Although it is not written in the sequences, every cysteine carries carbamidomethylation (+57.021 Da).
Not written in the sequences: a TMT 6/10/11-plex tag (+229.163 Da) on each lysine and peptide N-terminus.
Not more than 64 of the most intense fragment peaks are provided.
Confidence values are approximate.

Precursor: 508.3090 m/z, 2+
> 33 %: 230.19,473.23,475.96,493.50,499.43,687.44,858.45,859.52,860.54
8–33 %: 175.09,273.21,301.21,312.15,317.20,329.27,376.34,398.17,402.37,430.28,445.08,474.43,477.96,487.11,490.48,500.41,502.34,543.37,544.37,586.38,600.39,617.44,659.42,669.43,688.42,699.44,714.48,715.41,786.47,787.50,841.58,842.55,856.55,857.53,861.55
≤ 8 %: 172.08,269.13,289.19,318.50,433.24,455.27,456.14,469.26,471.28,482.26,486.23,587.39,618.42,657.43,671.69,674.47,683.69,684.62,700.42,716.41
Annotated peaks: y1 = 175.09, y3 = 329.27, y5 = 473.23, y6 = 586.38, y7 = 699.44, b1 = 317.20, b2 = 430.28, b3 = 543.37, b4 = 600.39, b5 = 687.44, b7 = 841.58, y3-NH3 = 312.15, y4-H2O = 398.17, y5-H2O = 455.27, b5-H2O = 669.43, a1 = 289.19, a2 = 402.37, a5 = 659.42, parent-H2O++ = 499.43, y5 iso1 = 474.43, b3 iso1 = 544.37, y6 iso1 = 587.39, b5 iso1 = 688.42, y7 iso1 = 700.42, b7 iso1 = 842.55
Peptide: SLIGSPGR
Posterior probability: 98%
Matched intensity: 45%
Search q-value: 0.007
Source protein: Nuclear receptor corepressor 2 (NCOR2, Q9Y618)
Stretches of unproven order: P6-G7

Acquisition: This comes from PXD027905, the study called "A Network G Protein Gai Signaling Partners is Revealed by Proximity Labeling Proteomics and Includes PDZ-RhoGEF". Species: Homo sapiens. Proteins were proteolysed with trypsin. The instrument was Orbitrap Fusion, and the fragmentation method was CID. Fragments were measured at unit resolution, so match them within 0.5 m/z.